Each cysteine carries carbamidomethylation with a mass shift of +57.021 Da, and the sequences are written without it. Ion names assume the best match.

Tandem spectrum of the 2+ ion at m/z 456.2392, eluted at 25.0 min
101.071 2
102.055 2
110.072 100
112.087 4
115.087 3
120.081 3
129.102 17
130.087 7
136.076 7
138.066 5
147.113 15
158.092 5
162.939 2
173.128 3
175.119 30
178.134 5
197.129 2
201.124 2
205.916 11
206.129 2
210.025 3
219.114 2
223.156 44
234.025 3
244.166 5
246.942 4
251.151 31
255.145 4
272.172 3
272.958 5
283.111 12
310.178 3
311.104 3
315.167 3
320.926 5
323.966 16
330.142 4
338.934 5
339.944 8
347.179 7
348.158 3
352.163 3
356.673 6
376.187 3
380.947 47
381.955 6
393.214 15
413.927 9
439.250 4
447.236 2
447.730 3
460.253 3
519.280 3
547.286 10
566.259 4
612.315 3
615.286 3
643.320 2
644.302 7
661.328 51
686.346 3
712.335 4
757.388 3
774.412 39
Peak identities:
175.12	y1+
460.25	y4+
547.29	y5+
661.33	y6+
774.41	y7+
251.15	b2+
158.09	y1-NH3+
330.14	y3-NH3+
643.32	y6-H2O+
644.30	y6-NH3+
757.39	y7-NH3+
223.16	a2+
447.24	prec-H2O++
447.73	prec-NH3++
173.13	internal SL-CO
201.12	internal SL
315.17	internal LNS
110.07	Imm-H
112.09	Imm-R-NH3
What it could be:
* HLNSLGDR (confidence 99%)
Modified residues: none; Molecular formula: C37H62N14O13; Theoretical neutral mass: 910.4621 Da; Matched intensity: 55%; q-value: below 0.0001; Protein: Ran-GTPase activating protein 1 C-terminal domain-containing protein (A0A8R1WH66); Protein's organism: Bombyx mori; Observed mass: 910.464 Da; Order not fixed by the main ion series: L5-D7

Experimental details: The sample is from Bombyx mori. The digest was prepared with trypsin. The instrument was Orbitrap Exploris 480, and the fragmentation method was HCD.